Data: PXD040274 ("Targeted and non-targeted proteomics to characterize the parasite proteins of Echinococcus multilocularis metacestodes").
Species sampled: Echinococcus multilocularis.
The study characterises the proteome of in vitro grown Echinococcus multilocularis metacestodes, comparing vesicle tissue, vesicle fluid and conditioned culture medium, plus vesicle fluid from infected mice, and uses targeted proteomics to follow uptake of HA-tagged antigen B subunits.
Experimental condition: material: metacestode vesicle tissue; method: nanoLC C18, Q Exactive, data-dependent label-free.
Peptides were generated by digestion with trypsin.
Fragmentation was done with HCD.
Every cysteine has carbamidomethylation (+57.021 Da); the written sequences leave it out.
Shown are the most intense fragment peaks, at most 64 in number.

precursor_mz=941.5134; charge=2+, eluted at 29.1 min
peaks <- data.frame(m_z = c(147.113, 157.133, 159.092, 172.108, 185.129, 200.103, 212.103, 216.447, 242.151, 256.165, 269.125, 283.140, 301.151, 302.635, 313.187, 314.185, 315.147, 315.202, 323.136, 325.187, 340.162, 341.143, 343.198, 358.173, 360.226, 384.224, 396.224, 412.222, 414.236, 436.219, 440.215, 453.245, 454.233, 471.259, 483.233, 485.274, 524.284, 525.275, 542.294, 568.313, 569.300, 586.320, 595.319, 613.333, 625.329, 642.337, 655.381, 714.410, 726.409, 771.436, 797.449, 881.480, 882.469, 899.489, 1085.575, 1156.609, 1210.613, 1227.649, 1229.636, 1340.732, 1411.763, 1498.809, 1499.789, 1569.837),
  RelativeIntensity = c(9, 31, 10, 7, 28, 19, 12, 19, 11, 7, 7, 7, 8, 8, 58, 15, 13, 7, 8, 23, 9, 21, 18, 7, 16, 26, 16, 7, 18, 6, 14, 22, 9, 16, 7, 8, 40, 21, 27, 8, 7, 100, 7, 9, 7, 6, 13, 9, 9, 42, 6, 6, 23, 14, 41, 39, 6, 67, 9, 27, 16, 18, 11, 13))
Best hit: ALQASAIAAWQGKPENVK
How sure: high
Modifications: none
Elemental formula: C84H136N24O25
Theoretical neutral mass: 1881.0108 Da
Precursor error: +0.7 ppm
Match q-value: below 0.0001
Neutral mass: 1881.012 Da
Order not shown by the fragments: A1-L2, P14-E15, N16-V17
Fragment ions:
147.113 y1
360.226 y3
586.320 y5
714.410 y6
771.436 y7
899.489 y8
1085.575 y9
1156.609 y10
1227.649 y11
1340.732 y12
1411.763 y13
1498.809 y14
1569.837 y15
185.129 b2
313.187 b3
384.224 b4
471.259 b5
542.294 b6
655.381 b7
726.409 b8
797.449 b9
343.198 y3-NH3
568.313 y5-H2O
569.300 y5-NH3
881.480 y8-H2O
882.469 y8-NH3
1210.613 y11-NH3
453.245 b5-H2O
454.233 b5-NH3
524.284 b6-H2O
157.133 a2
172.108 QA-CO internal
200.103 QA internal
242.151 LQ internal
256.165 AIA internal
315.147 WQ internal
323.136 PEN-H2O internal
341.143 PEN internal
358.173 QASA internal
412.222 GKPE internal
440.215 PENV internal
159.092 imm(W)